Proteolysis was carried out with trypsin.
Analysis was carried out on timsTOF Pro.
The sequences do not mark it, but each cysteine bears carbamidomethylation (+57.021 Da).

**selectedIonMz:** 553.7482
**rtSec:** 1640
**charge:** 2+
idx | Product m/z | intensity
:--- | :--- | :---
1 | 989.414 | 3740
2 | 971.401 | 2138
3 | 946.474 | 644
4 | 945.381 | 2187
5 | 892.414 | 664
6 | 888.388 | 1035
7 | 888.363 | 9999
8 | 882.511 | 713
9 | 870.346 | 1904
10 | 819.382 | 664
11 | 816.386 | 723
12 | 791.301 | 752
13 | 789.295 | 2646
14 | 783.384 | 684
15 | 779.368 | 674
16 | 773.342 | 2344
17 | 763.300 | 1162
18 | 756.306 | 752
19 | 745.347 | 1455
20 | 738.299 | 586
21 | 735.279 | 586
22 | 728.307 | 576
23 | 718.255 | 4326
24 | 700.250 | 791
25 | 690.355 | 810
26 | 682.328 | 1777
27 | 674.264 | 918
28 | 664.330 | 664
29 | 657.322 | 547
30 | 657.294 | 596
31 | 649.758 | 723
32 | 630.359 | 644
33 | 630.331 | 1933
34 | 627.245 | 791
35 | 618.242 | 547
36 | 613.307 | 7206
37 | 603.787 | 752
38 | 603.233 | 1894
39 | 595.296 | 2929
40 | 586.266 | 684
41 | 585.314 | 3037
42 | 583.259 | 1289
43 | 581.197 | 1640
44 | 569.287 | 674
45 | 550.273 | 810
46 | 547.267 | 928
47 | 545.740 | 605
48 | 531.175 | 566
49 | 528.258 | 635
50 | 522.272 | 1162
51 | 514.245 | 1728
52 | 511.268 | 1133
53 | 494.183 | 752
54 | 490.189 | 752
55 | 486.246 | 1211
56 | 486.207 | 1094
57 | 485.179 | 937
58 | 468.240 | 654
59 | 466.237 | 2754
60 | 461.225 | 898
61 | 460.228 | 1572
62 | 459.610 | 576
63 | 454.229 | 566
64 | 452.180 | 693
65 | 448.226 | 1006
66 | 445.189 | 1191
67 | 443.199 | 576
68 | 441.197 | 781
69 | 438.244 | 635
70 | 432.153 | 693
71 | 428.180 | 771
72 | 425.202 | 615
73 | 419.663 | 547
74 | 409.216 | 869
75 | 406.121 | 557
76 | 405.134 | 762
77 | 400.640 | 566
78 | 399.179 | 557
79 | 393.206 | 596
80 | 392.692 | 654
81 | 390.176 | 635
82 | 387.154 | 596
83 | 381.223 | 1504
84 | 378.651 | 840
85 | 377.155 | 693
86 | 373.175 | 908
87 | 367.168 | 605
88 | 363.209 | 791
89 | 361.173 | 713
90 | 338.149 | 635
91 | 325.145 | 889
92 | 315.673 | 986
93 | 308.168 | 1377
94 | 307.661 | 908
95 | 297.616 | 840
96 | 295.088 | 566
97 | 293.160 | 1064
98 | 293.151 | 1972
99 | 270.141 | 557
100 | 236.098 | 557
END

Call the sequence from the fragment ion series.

Precursor: m/z 553.7482; charge: 2+; neutral mass: 1105.482 Da.

b fragments, read from the N-terminus, starting with one proton (1.007):
b? 308.168: +307.161 = an unresolved gap
b? 409.216: +101.048 = T
b? 466.237: +57.021 = G
b? 613.307: +147.070 = F
b? 773.342: +160.035 = C(+57.02)
b? 888.363: +115.021 = D
b? 989.414: +101.051 = T
Mass difference, last b ion to MH+ minus H2O: 99.06 = V

Partial sequence: {307.161}TGFCDTV.

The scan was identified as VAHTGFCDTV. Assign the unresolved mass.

307.161: VAH, 307.164 by calculation
The whole peptide comes to 1105.486 Da, against 1105.482 measured.

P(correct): 0.99
Fragment matches: 308.17 b3, 367.17 internal AHTG, 381.22 a4, 409.22 b4, 438.24 a5, 443.20 internal HTGF, 448.23 b5-H2O, 466.24 b5, 486.21 b9-H2O^2+, 494.18 y4, 585.31 a6, 595.30 b6-H2O, 613.31 b6, 773.34 b7, 870.35 b8-H2O, 888.36 b8, 971.40 b9-H2O, 989.41 b9